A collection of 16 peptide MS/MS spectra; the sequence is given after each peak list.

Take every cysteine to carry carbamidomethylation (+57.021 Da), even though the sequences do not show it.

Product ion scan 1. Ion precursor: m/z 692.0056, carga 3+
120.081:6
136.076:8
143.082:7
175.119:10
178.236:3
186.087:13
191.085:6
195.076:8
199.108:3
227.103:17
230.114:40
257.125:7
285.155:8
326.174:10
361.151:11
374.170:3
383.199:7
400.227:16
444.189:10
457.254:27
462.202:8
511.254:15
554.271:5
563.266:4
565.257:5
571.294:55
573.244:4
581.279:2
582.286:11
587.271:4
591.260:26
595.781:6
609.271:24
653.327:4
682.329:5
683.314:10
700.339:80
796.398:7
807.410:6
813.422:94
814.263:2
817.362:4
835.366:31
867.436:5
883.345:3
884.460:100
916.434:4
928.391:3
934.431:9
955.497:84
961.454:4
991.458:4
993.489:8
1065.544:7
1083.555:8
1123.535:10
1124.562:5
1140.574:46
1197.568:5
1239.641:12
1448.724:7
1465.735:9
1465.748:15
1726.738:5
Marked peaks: 175.12 = y1+ +R, 400.23 = y3+ +PQ, 457.25 = y4+ +G, 571.29 = y5+ +N, 700.34 = y6+ +E, 813.42 = y7+ +L, 884.46 = y8+ +A, 955.50 = y9+ +A, 1083.56 = y10+ +Q, 1140.57 = y11+ +G, 1239.64 = y12+ +V, 1465.74 = y14+ +PE, 230.11 = b2+ +TQ, 361.15 = b3+ +M, 462.20 = b4+ +T, 609.27 = b5+ +F, 835.37 = b7+ +PE, 934.43 = b8+ +V, 991.46 = b9+ +G, 554.27 = y5-NH3+, 682.33 = y6-H2O+, 683.31 = y6-NH3+, 796.40 = y7-NH3+, 867.44 = y8-NH3+, 1065.54 = y10-H2O+, 1448.72 = y14-NH3+, 444.19 = b4-H2O+, 591.26 = b5-H2O+, 817.36 = b7-H2O+, 581.28 = a5+, 143.08 = AA internal, 186.09 = GQ internal, 199.11 = PE-CO internal, 227.10 = PE internal, 257.13 = GQA internal, 285.16 = VGQ internal, 326.17 = PEV internal, 374.17 = FPE internal, 511.25 = PEVGQ internal, 582.29 = PEVGQA internal, 120.08 = immonium F
Best candidate: TQMTFPEVGQAALENGPQR (confidence 0.99)

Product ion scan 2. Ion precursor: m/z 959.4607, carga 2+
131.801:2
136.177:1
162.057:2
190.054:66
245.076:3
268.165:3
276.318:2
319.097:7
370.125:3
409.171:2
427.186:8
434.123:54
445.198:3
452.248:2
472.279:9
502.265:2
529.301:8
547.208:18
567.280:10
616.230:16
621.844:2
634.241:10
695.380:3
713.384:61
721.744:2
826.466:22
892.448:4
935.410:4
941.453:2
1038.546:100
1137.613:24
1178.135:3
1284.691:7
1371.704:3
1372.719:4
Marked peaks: 472.28 = y4+, 529.30 = y5+ +G, 713.38 = y7+ +PS, 826.47 = y8+ +L, 1038.55 = y10+ +PD, 1137.61 = y11+ +V, 1284.69 = y12+ +F, 1371.70 = y13+ +S, 190.05 = b1+ +(ac)-M(ox), 319.10 = b2+ +E, 434.12 = b3+ +D, 547.21 = b4+ +L, 634.24 = b5+ +S, 695.38 = y7-H2O+, 370.13 = b3-CH4SO+, 616.23 = b5-H2O+, 162.06 = a1+, 245.08 = ED internal, 268.17 = GPL internal, 452.25 = PSGPL internal, 567.28 = PDLPSG internal, 1372.72 = y13+ iso1
Best candidate: (ac)-M(ox)EDLSFVPDLPSGPLDK (confidence 0.99)

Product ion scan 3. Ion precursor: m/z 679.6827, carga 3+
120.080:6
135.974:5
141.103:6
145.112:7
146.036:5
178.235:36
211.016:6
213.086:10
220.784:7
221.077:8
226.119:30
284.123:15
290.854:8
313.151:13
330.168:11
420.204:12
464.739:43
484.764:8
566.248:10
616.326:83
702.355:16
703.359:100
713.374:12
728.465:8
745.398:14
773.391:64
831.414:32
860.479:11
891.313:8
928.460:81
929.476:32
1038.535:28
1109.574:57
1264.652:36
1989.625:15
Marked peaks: 420.20 = y4+, 616.33 = y6+ +PV, 703.36 = y7+ +S, 831.41 = y8+ +Q, 928.46 = y9+ +P, 464.74 = y9++, 1264.65 = y13+, 284.12 = b3+ +APD, 702.36 = b7+, 773.39 = b8+ +A, 1038.54 = b11+ +PPA, 1109.57 = b12+ +A, 141.10 = a2+, 745.40 = a8+, 213.09 = PD internal, 226.12 = PQ internal, 313.15 = PQS internal
Best candidate: APDLPAHAPPAAPQSPVGGMR (confidence 0.90)

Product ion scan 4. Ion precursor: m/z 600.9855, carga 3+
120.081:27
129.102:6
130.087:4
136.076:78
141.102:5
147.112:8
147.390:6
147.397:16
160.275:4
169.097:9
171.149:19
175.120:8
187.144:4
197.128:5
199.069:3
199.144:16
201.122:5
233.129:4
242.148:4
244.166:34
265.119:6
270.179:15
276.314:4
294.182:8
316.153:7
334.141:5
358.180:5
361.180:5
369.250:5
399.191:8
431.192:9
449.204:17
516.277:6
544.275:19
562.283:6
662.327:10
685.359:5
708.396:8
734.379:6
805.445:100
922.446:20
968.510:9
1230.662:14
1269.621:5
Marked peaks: 147.11 = y1+ +K, 244.17 = y2+ +P, 708.40 = y6+, 805.45 = y7+ +P, 968.51 = y8+ +Y, 199.14 = b2+ +VV, 270.18 = b3+ +A, 369.25 = b4+ +V, 129.10 = y1-H2O+, 130.09 = y1-NH3+, 171.15 = a2+, 265.12 = YT internal, 449.20 = PSYT internal, 562.28 = PSYTI internal, 136.08 = immonium Y
Best candidate: VVAVYTAEYPSYTIPK (confidence 0.99)

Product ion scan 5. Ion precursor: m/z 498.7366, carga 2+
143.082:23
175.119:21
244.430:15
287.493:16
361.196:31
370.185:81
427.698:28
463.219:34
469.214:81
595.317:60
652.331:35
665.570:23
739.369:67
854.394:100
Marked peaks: 175.12 = y1+ +R, 361.20 = y2+ +W, 595.32 = y4+ +PH, 652.33 = y5+ +G, 739.37 = y6+ +S, 370.19 = y6++, 854.39 = y7+ +D, 427.70 = y7++, 463.22 = y8++ +A, 143.08 = b2+ +AA
Best candidate: AADSGPHWR (confidence 0.99)

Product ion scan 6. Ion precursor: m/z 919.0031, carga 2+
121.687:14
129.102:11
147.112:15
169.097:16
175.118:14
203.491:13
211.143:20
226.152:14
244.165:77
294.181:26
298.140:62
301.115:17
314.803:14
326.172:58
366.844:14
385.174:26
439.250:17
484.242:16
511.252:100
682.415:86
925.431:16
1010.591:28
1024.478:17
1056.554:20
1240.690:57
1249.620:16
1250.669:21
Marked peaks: 147.11 = y1+ +K, 244.17 = y2+ +P, 682.42 = y6+, 1010.59 = y10+, 1240.69 = y12+ +TE, 211.14 = b2+ +IP, 129.10 = y1-H2O+, 298.14 = PAE internal, 326.17 = PVE internal, 385.17 = PAES internal, 484.24 = PAESV internal
Best candidate: IPAESVTEGTAVPVELPK (confidence 0.90)

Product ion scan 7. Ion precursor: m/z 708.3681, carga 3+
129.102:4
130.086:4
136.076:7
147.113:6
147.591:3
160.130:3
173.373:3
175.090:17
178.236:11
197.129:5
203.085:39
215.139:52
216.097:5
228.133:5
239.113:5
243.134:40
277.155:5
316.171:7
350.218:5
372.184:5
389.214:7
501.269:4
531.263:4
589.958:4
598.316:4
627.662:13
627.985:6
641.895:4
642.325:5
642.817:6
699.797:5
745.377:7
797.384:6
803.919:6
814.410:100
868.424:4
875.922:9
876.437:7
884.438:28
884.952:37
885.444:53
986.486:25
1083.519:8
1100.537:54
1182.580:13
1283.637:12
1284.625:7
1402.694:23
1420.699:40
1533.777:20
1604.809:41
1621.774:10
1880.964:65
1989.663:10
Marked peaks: 147.11 = y1+ +K, 1182.58 = y10+, 1283.64 = y11+ +T, 642.33 = y11++, 1420.70 = y12+ +H, 1533.78 = y13+ +L, 1604.81 = y14+ +A, 884.44 = y15++ +Y, 1880.96 = y16+ +I, 627.66 = y16+++, 243.13 = b2+ +EI, 129.10 = y1-H2O+, 130.09 = y1-NH3+, 1402.69 = y12-H2O+, 875.92 = y15-NH3++, 501.27 = b4-H2O+, 215.14 = a2+, 228.13 = NI internal, 239.11 = HT internal, 277.16 = IY internal, 136.08 = immonium Y
Best candidate: EIIYALHTHNIRPDSTDK (confidence 0.90)

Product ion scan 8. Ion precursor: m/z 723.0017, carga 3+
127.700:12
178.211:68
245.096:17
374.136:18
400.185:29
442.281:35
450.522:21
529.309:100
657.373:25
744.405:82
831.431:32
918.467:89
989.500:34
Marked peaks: 442.28 = y4+, 529.31 = y5+ +S, 657.37 = y6+ +Q, 744.41 = y7+ +S, 831.43 = y8+ +S, 918.47 = y9+ +S, 989.50 = y10+ +A, 400.19 = b5-H2O+, 245.10 = PM(ox) internal, 374.14 = PM(ox)E internal
Best candidate: TSAGTPM(ox)EQSTAASSSQSPVAR (confidence 0.90)

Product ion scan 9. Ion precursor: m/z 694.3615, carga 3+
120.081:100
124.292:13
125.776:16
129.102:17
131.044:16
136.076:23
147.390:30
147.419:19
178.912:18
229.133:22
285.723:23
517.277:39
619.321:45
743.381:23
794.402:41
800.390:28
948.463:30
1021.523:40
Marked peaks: 517.28 = y4+, 743.38 = y6+ +PE, 800.39 = y7+ +G, 794.40 = b7+, 1021.52 = b9+ +IN, 129.10 = y1-H2O+, 120.08 = immonium F
Best candidate: KPEPENVINIFGPEPWSK (confidence 0.90)

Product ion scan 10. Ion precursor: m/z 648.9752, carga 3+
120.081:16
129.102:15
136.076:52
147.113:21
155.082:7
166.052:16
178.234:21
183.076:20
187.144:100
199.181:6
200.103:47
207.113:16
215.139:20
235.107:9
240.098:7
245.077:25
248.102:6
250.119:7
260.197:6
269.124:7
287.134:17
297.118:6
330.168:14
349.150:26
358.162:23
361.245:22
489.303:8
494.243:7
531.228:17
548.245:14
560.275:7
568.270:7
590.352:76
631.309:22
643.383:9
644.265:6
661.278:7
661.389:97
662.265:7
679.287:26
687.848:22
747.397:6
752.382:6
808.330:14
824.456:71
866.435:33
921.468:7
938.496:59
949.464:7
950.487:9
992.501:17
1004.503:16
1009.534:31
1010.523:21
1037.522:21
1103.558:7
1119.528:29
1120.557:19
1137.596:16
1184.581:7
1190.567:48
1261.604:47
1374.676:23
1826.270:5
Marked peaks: 147.11 = y1+ +K, 260.20 = y2+ +L, 361.25 = y3+ +T, 489.30 = y4+ +Q, 590.35 = y5+ +T, 661.39 = y6+ +A, 824.46 = y7+ +Y, 938.50 = y8+ +N, 1009.53 = y9+ +A, 1137.60 = y10+ +Q, 200.10 = b2+ +AQ, 287.13 = b3+ +S, 548.25 = b5+ +FN, 679.29 = b6+ +M, 808.33 = b7+ +E, 129.10 = y1-H2O+, 643.38 = y6-H2O+, 921.47 = y8-NH3+, 992.50 = y9-NH3+, 1120.56 = y10-NH3+, 183.08 = b2-NH3+, 269.12 = b3-H2O+, 661.28 = b6-H2O+, 662.27 = b6-NH3+, 187.14 = TL-CO internal, 207.11 = SF-CO internal, 215.14 = TL internal, 235.11 = SF internal, 349.15 = SFN internal, 120.08 = immonium F, 136.08 = immonium Y
Best candidate: AQSFNMEQANYATQTLK (confidence 0.99)

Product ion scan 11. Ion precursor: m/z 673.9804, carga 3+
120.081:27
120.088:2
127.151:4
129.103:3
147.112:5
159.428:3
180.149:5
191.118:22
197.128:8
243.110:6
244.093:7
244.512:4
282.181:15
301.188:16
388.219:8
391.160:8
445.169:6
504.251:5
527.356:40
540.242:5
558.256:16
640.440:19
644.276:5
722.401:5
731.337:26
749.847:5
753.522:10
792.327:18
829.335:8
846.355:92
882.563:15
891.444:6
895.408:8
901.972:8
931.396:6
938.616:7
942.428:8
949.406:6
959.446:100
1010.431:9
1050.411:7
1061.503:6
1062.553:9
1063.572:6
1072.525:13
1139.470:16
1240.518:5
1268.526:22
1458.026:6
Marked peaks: 147.11 = y1+ +K, 301.19 = y3+ +GP, 388.22 = y4+ +S, 731.34 = y7+ +NND, 846.36 = y8+ +D, 959.45 = y9+ +L, 1072.53 = y10+ +I, 445.17 = b4+, 558.26 = b5+ +L, 1061.50 = b9+, 129.10 = y1-H2O+, 829.34 = y8-NH3+, 942.43 = y9-NH3+, 540.24 = b5-H2O+, 931.40 = b8-NH3+, 243.11 = NQ internal, 244.09 = DQ internal, 391.16 = FDQ internal, 120.08 = immonium F
Best candidate: DSNQLFDQILDNNDSGPK (confidence 0.99)

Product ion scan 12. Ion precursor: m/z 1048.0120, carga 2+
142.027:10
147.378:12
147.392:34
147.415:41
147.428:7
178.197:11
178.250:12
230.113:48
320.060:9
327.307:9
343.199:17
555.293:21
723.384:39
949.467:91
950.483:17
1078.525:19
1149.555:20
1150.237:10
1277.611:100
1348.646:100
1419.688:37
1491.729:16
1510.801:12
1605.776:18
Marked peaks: 555.29 = y5+, 723.38 = y7+ +PA, 949.47 = y9+ +PE, 1078.53 = y10+ +E, 1149.56 = y11+ +A, 1277.61 = y13+ +GA, 1348.65 = y14+ +A, 1419.69 = y15+ +A, 1605.78 = y17+ +DA, 230.11 = b2+ +TQ, 343.20 = b3+ +L
Best candidate: TQLFDAAAGAAEPEPAPGPER (confidence 0.99)

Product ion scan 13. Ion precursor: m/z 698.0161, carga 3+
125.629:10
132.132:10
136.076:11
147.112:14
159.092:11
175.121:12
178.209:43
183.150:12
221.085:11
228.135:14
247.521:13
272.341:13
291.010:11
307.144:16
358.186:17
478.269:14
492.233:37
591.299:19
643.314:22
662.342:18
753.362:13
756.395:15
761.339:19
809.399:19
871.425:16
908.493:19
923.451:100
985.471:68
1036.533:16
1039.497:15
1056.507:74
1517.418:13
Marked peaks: 147.11 = y1+ +K, 492.23 = y4+ +SEE, 591.30 = y5+ +V, 662.34 = y6+ +A, 809.40 = y7+ +F, 923.45 = y8+ +N, 1036.53 = y9+ +I, 358.19 = b3+ +SRN, 643.31 = b6+ +PST, 756.40 = b7+ +L, 985.47 = b9+ +ND, 1056.51 = b10+ +A, 1039.50 = b10-NH3+, 228.14 = LN internal
Best candidate: SRNPSTLNDAINFAVSEEK (confidence 0.98)

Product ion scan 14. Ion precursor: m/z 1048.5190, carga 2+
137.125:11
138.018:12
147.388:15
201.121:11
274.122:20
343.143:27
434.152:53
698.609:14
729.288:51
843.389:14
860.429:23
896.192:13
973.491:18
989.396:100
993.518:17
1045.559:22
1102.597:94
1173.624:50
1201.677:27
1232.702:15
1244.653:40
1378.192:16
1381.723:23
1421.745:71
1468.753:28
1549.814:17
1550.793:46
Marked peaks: 1045.56 = y10+, 1102.60 = y11+ +G, 1201.68 = y12+ +V, 1421.75 = y14+ +GY, 1549.81 = y16+ +GA, 274.12 = b2+ +IC, 434.15 = b3+ +C
Best candidate: ICCLGAGYVGGPTCSVIALK (confidence 0.90)

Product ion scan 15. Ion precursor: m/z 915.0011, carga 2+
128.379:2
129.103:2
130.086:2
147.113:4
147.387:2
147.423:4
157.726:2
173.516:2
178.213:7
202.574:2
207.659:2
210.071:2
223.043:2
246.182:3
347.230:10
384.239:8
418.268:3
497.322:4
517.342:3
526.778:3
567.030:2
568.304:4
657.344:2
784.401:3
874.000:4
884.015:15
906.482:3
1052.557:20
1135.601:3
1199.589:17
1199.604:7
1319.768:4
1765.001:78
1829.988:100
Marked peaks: 147.11 = y1+ +K, 246.18 = y2+ +V, 347.23 = y3+ +T, 418.27 = y4+ +A, 517.34 = y5+ +V, 384.24 = b3+ +LNR, 497.32 = b4+ +L, 1052.56 = b11+, 526.78 = b11++, 1199.59 = b12+ +M(ox), 129.10 = y1-H2O+, 130.09 = y1-NH3+, 906.48 = precursor-NH3++
Best candidate: LNRLPAAGSGDM(ox)IVATVK (confidence 0.99)

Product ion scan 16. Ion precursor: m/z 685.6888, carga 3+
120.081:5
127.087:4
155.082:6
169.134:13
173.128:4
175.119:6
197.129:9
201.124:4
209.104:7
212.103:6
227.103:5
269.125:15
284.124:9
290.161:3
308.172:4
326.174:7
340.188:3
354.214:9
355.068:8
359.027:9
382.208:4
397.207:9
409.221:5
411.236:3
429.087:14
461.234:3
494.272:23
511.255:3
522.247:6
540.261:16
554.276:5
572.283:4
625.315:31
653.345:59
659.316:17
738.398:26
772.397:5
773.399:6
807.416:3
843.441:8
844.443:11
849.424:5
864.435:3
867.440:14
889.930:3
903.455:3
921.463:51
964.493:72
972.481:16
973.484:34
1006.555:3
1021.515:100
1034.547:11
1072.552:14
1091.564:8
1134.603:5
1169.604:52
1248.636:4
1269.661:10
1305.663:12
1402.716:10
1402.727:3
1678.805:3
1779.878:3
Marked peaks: 175.12 = y1+ +R, 494.27 = y4+ +GYV, 625.32 = y5+ +M, 738.40 = y6+ +L, 867.44 = y7+ +E, 964.49 = y8+ +P, 1021.52 = y9+ +G, 511.26 = y9++, 1134.60 = y10+ +I, 1248.64 = y12+ +GG, 1305.66 = y13+ +G, 1402.72 = y14+ +P, 209.10 = b2+ +HA, 308.17 = b3+ +V, 409.22 = b4+ +T, 540.26 = b5+ +M, 653.35 = b6+ +L, 807.42 = b8+ +PG, 864.44 = b9+ +G, 921.46 = b10+ +G, 461.23 = b10++, 1034.55 = b11+ +I, 1091.56 = b12+ +G, 849.42 = y7-H2O+, 290.16 = b3-H2O+, 522.25 = b5-H2O+, 903.46 = b10-H2O+, 772.40 = b16-H2O++, 1006.56 = a11+, 127.09 = PG-CO internal, 155.08 = PG internal, 173.13 = VT-CO internal, 201.12 = VT internal, 212.10 = PGG internal, 227.10 = PE internal, 269.13 = PGGG internal, 284.12 = GPE internal, 340.19 = PEL internal, 382.21 = PGGGI internal, 397.21 = IGPE internal
Best candidate: HAVTMLPGGGIGPELMGYVR (confidence 0.99)

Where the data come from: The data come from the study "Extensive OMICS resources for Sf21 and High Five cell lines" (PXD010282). Species in the dataset: Spodoptera frugiperda and Trichoplusia ni. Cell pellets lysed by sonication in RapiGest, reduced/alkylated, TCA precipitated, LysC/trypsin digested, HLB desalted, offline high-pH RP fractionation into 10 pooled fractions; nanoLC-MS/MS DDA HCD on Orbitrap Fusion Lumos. Protease for the digest: trypsin. Fragment m/z values are singly charged equivalents where a charge could be assigned, and as recorded otherwise.